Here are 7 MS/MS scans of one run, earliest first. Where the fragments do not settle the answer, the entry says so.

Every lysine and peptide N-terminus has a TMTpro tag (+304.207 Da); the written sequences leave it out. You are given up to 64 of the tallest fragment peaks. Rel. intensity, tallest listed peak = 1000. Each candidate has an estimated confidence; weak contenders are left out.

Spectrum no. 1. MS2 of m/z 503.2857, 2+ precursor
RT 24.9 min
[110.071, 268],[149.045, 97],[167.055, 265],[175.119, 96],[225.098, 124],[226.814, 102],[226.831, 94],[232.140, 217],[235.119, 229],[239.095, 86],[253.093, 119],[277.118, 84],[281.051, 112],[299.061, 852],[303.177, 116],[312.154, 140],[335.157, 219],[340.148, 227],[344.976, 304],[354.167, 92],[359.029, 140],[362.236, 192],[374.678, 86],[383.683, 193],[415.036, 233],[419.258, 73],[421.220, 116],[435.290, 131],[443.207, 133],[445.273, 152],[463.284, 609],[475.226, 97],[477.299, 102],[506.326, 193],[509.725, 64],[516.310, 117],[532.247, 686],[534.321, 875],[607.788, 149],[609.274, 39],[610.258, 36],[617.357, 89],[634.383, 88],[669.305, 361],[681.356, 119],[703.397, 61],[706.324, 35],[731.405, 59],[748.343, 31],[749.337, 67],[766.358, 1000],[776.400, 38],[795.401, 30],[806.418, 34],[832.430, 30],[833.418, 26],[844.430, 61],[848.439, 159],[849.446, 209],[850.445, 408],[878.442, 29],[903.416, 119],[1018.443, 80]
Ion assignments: none made
Peptide: no confident match
Neutral mass: 1004.557 Da
Some peaks fit a peptide that may have been co-isolated: GTAM[+15.9949]NPVDHPHGGGEGR [z=4] - y1 175.119, y2 232.140, b2 463.284, y5 475.226, y6 532.247, b3 534.321, y7 669.305, b4 681.356, y8 766.358, b5 795.401, y9 903.416, y10 1018.443

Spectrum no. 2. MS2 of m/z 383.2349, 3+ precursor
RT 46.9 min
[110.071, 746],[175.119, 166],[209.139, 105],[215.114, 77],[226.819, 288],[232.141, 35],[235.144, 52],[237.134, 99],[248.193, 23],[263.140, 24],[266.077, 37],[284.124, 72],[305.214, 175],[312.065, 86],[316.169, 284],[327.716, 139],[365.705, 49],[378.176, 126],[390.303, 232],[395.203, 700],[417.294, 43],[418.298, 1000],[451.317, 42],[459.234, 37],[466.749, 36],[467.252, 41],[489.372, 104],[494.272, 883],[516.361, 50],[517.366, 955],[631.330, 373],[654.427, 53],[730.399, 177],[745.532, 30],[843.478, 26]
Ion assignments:
* 418.298 = b1
* 517.366 = b2
* 494.272 = y4
* 110.071 = immonium H
* 395.203 = y3
* 631.330 = y5
* 316.169 = y5++
* 390.303 = a1
* 730.399 = y6
* 305.214 = cleaved tag
* 175.119 = y1
* 327.716 = b3++
* 378.176 = y3-NH3
* 209.139 = VH-CO internal
* 489.372 = a2
* 237.134 = VH internal
* 215.114 = y2-NH3
* 654.427 = b3
* 235.144 = VY-CO internal
* 365.705 = y6++
* 232.141 = y2
* 263.140 = VY internal
Peptide: LVHVYGR
Estimated probability: 99%
Theoretical neutral mass: 1146.6834 Da; Matched intensity: 89%; Cleavages seen: 6 of 6; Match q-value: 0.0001; Organism: Bdellovibrio bacteriovorus; Neutral mass: 1146.683 Da; Order not shown by the fragments: none

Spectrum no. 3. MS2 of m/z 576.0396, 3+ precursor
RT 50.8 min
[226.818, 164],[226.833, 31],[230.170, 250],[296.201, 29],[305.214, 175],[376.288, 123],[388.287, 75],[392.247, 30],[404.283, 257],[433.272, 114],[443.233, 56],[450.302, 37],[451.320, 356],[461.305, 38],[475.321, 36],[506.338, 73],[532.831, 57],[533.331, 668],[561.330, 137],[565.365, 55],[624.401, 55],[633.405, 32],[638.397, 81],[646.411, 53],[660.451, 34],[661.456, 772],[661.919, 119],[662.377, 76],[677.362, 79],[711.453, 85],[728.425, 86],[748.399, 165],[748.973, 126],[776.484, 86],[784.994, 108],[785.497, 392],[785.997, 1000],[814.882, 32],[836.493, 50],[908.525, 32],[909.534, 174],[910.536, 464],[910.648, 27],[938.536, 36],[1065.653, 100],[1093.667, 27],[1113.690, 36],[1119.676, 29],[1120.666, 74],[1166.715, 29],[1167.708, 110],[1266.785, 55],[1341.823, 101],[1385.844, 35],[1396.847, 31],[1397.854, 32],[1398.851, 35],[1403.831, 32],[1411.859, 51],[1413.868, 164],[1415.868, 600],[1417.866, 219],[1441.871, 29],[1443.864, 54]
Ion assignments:
* 661.456 = y3
* 533.331 = b5++
* 451.320 = y1
* 404.283 = b1
* 305.214 = cleaved tag
* 376.288 = a1
* 661.919 = y7++
* 1065.653 = b5
* 776.484 = y4
* 638.397 = b7++
* 662.377 = GGKD internal
* 624.401 = y6-H2O++
* 461.305 = b2
* 633.405 = y6++
Peptide: VGGKDPIK
Estimated probability: 95%
Theoretical neutral mass: 1725.0970 Da; Matched intensity: 34%; Cleavages seen: 5 of 7; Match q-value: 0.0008; Neutral mass: 1725.097 Da; Order not shown by the fragments: G3-K4, P6-I7

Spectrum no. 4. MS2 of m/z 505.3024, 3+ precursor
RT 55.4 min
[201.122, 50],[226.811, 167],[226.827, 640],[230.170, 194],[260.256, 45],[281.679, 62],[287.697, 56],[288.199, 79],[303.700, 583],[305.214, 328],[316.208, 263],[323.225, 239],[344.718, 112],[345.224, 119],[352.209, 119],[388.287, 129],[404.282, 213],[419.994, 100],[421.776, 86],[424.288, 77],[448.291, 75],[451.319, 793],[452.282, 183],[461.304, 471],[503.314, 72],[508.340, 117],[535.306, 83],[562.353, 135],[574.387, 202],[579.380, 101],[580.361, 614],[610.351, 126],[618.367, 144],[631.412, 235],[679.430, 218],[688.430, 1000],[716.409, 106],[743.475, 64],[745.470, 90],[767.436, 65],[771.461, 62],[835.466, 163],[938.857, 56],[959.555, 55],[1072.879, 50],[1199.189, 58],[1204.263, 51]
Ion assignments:
* 688.430 = b5
* 451.319 = y1
* 580.361 = y2
* 461.304 = b2
* 305.214 = cleaved tag
* 631.412 = b4
* 679.430 = y3
* 404.282 = b1
* 574.387 = b3
* 835.466 = b6
* 562.353 = y2-H2O
* 281.679 = y2-H2O++
Peptide: VGLGGM[+15.9949]VEK
Estimated probability: 99%
Theoretical neutral mass: 1512.8831 Da; Matched intensity: 49%; Cleavages seen: 8 of 8; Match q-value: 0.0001; Organism: Bdellovibrio bacteriovorus; Neutral mass: 1512.885 Da; Order not shown by the fragments: none

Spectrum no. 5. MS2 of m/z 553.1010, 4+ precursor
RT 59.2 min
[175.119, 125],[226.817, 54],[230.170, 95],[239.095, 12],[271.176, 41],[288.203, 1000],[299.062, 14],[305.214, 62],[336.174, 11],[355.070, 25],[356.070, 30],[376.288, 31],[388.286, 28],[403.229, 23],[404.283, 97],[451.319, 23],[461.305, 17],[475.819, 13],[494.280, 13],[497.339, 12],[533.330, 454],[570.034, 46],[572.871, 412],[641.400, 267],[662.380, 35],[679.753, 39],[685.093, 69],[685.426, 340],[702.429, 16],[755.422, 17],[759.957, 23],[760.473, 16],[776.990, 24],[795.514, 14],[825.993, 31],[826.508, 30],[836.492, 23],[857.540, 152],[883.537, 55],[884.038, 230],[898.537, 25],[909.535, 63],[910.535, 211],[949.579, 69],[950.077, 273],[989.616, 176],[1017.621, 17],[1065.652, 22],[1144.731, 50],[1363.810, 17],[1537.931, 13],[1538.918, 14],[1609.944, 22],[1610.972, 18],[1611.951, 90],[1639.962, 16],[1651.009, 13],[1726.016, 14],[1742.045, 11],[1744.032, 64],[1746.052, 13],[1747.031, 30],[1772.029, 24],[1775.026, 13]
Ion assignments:
* 288.203 = y2
* 533.330 = b5++
* 572.871 = y7++
* 641.400 = b10+++
* 857.540 = PIKVD internal
* 175.119 = y1
* 404.283 = b1
* 305.214 = cleaved tag
* 1144.731 = y7
* 570.034 = b8+++
* 271.176 = y2-NH3
* 662.380 = GGKD internal
* 376.288 = a1
* 403.229 = y3
* 1065.652 = b5
* 461.305 = b2
* 475.819 = b4++
Peptide: VGGKDPIKVDIR
Estimated probability: 99%
Theoretical neutral mass: 2208.3776 Da; Matched intensity: 54%; Cleavages seen: 8 of 11; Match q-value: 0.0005; Neutral mass: 2208.375 Da; Order not shown by the fragments: G3-K4, P6-K8

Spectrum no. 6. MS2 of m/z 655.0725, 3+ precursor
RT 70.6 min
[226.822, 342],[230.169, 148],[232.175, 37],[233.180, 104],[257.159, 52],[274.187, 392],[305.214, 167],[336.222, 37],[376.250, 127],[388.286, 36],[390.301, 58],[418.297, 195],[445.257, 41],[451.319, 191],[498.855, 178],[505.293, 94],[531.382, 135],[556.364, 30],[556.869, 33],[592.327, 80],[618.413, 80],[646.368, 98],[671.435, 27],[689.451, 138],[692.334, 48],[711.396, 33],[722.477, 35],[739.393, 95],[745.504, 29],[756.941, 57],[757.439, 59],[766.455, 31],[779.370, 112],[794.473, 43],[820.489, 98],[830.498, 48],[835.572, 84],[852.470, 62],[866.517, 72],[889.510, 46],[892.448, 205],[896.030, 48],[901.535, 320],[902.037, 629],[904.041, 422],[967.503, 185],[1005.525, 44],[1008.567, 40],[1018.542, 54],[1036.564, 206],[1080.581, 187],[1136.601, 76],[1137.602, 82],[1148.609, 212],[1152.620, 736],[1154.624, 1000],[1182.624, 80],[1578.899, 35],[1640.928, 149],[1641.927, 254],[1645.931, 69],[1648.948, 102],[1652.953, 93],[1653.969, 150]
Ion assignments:
* 451.319 = y1
* 1080.581 = b7
* 967.503 = b6
* 498.855 = y3++
* 305.214 = cleaved tag
* 376.250 = b1
* 739.393 = b4
* 505.293 = b2
* 592.327 = b3
* 852.470 = b5
* 757.439 = b8++ 13C
* 756.941 = b8++
* 794.473 = y8++
* 711.396 = a4
* 556.869 = y4++ 13C
* 556.364 = y4++
Peptide: AESFIDLKK
Estimated probability: 90%
Theoretical neutral mass: 1962.1971 Da; Matched intensity: 18%; Cleavages seen: 8 of 8; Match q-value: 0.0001; Organism: Bdellovibrio bacteriovorus; Neutral mass: 1962.196 Da; Order not shown by the fragments: none
Likely interfering peptide: LISAMSEVR [z=2] - y2 274.187, b2 531.382, b3 618.413, b4 689.451, y6 692.334, y7 779.370, b5 820.489, y8 892.448, b7 1036.564

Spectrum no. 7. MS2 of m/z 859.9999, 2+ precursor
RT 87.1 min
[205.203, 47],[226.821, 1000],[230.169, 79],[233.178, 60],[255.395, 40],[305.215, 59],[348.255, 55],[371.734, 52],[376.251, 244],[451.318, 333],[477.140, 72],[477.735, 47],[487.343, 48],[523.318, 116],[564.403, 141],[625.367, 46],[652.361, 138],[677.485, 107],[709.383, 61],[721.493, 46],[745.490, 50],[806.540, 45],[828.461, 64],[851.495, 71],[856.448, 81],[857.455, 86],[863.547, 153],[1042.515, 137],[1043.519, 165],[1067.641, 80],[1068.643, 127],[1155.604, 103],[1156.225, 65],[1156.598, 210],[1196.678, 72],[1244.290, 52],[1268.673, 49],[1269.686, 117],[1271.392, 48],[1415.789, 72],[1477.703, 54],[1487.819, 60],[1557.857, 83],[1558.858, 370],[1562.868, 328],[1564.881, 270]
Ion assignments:
* 451.318 = y1
* 376.251 = b1
* 1043.519 = b7 13C
* 863.547 = y5
* 564.403 = y2
* 652.361 = b3
* 1042.515 = b7
* 523.318 = b2
* 677.485 = y3
* 1155.604 = b8
* 857.455 = b5 13C
* 856.448 = b5
* 1067.641 = y7
* 1196.678 = y8
* 851.495 = prec-NH3++
* 828.461 = a5
* 709.383 = b4
* 305.215 = cleaved tag
* 348.255 = a1
* 1268.673 = b9
Peptide: AFEGFGELLK
Estimated probability: 99%
Theoretical neutral mass: 1717.9900 Da; Matched intensity: 40%; Cleavages seen: 8 of 9; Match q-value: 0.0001; Organism: Bdellovibrio bacteriovorus; Neutral mass: 1717.985 Da; Order not shown by the fragments: G6-E7

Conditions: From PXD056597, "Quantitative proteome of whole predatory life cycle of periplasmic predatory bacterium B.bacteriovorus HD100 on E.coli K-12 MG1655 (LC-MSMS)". Material from Bdellovibrio bacteriovorus HD100 was analysed. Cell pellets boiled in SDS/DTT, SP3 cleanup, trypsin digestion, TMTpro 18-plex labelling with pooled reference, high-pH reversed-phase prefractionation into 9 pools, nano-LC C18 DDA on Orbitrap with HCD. Recorded for this sample: strain: HD100 and K-12 MG1655; material: cell pellet; genotype: wild type; medium: Ca/HEPES buffer. Cleaved with trypsin. Run on Orbitrap Fusion Lumos.